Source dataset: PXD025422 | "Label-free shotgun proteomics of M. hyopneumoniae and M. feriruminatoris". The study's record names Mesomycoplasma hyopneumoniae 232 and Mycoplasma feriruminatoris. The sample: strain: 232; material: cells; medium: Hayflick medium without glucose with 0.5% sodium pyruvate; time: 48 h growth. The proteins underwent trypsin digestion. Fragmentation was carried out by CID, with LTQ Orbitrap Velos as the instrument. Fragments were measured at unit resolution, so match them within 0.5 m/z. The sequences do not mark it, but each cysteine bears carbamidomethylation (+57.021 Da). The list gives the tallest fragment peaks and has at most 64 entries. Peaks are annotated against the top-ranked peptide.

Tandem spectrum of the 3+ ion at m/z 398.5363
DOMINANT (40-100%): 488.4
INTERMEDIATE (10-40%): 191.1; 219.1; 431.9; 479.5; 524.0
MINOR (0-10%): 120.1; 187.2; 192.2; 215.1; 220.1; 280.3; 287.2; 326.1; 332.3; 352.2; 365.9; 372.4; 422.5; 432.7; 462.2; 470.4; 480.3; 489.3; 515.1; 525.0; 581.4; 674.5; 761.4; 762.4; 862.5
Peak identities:
761.4  y7
862.5  y8
431.9  y8++
488.4  y9++
524.0  y10++
219.1  b2
479.5  y9-H2O++
191.1  a2
120.1  F immonium
762.4  y7 13C
Match: FAITSDHAGFK 0.99
Modified residues: none; Chemical formula: C55H80N14O16; Calculated mass: 1192.5877 Da; Protein: Ribose-5-phosphate isomerase (mhp594, Q5ZZW3); Protein positions: 5-15; Species: Mesomycoplasma hyopneumoniae; Precursor neutral mass: 1192.587 Da